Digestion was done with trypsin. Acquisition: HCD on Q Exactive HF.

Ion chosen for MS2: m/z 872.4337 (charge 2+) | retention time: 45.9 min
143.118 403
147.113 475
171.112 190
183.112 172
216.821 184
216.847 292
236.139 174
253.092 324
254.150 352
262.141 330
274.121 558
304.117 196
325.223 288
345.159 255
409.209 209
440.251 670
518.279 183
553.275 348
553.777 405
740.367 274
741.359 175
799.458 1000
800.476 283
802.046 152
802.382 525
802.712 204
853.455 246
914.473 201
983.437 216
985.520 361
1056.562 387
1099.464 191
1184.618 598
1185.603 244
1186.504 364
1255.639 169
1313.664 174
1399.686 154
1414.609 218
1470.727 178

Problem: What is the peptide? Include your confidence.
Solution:
1. LC[Carbamidomethyl]ASGAGAAADPAIEEIK (confidence 99%)

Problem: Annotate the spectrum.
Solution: y1 (147.113); b2 (274.121); b3 (345.159); y4 (518.279); y7 (799.458); y8 (914.473); y9 (985.520); y10 (1056.562); y12 (1184.618); y13 (1255.639); y15 (1399.686); y16 (1470.727)

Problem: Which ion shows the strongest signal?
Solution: The signal at m/z 799.458 is annotated y7: the last 7 residues (PAIEEIK), charge 1+.

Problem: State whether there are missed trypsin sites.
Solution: It has none.

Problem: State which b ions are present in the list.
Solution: b2 and b3.

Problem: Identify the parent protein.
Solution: Cytosolic Fe-S cluster assembly factor NUBP1 (NUBP1, Q24K00), residues 30 to 47.